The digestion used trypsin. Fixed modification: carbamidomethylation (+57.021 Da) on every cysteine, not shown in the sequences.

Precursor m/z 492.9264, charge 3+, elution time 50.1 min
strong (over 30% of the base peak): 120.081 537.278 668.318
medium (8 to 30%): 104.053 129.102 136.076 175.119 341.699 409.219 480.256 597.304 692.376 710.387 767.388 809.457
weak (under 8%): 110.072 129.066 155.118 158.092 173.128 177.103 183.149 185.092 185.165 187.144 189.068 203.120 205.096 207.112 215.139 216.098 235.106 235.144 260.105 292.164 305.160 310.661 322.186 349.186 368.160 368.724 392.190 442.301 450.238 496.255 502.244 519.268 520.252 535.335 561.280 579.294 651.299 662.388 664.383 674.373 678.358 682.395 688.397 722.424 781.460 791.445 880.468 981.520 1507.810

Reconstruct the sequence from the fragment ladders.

Precursor: m/z 492.9264; charge: 3+; neutral mass: 1475.757 Da.

y series from the C-terminal end, starting value H2O + H+ (19.018):
y1 175.119: +156.101 = R
y2 322.186: +147.067 = F
y3 409.219: +87.033 = S
y4 480.256: +71.037 = A
y5 537.278: +57.022 = G
y6 668.318: +131.040 = M
y7 767.388: +99.070 = V
y8 880.468: +113.080 = L/I
y9 981.520: +101.052 = T
Final y -> MH+: 495.24 = a gap of unknown composition

b series from the N-terminal end, starting value H+ (1.007):
b2 205.096: +204.089 = a gap, perhaps F + G
b3 368.160: +163.064 = Y
b4 496.255: +128.095 = K
b5 597.304: +101.049 = T
b6 710.387: +113.083 = L/I
b7 809.457: +99.070 = V

So far the sequence reads {204.089}YKTLVMGASFR, with masses in place of the unread parts. L is written for L/I.

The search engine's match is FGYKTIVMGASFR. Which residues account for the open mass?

204.089 Da is FG, whose residues add up to 204.090.
Whole peptide: calculated 1475.760 Da, measured 1475.757.

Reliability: 0.99
Peak identities:
104.053 → imm. M
120.081 → imm. F
129.066 → internal-GA
136.076 → imm. Y
158.092 → y1-17
175.119 → y1
177.103 → a2
187.144 → internal-TI-28
189.068 → internal-MG
205.096 → b2
207.112 → internal-SF-28
215.139 → internal-TI
216.098 → internal-GAS
235.106 → internal-SF
260.105 → internal-MGA
292.164 → internal-YK
305.160 → y2-17
322.186 → y2
349.186 → internal-GYK
368.160 → b3
392.190 → y3-17
409.219 → y3
442.301 → internal-KTIV
450.238 → internal-GYKT
480.256 → y4
496.255 → b4
519.268 → y5-18
520.252 → y5-17
537.278 → y5
579.294 → b5-18
597.304 → b5
668.318 → y6
682.395 → a6
692.376 → b6-18
710.387 → b6
767.388 → y7
781.460 → a7
791.445 → b7-18
809.457 → b7
880.468 → y8
981.520 → y9